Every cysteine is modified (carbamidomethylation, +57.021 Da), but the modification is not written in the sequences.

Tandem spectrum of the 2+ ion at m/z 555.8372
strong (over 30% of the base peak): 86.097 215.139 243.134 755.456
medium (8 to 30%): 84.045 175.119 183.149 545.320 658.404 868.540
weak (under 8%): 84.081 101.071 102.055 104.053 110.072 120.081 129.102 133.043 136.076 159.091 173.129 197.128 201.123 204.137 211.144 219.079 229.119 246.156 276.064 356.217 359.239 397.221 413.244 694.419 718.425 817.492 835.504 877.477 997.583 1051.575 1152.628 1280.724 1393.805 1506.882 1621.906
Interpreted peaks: [(175.119, "y1"), (246.156, "y2"), (359.239, "y3"), (545.320, "y4"), (658.404, "y5"), (755.456, "y6"), (868.540, "y7"), (997.583, "y8"), (243.134, "b2"), (356.217, "b3"), (215.139, "a2"), (183.149, "internal-LP-CO"), (211.144, "internal-LP"), (397.221, "internal-PLW"), (84.045, "immonium E-H2O"), (86.097, "immonium L/I"), (102.055, "immonium E"), (159.091, "immonium W")]
Sequence: LELPLWLAR
Reliability: 99%
Mods: none | Elemental formula: C54H87N13O12 | Monoisotopic mass: 1109.6597 Da | Bonds covered: 8 of 8 | From protein: DNA replication complex GINS protein PSF3 (NEMVEDRAFT_v1g191511, A7SMZ3) | Location: 60-68 | Neutral mass: 1109.660 Da | Order not shown by the fragments: none

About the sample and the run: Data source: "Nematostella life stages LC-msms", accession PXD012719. Derived from Nematostella vectensis. Digestion enzyme: trypsin. Instrument: Q Exactive. Fragment peaks have been charge-reduced to 1+ wherever their charge could be determined.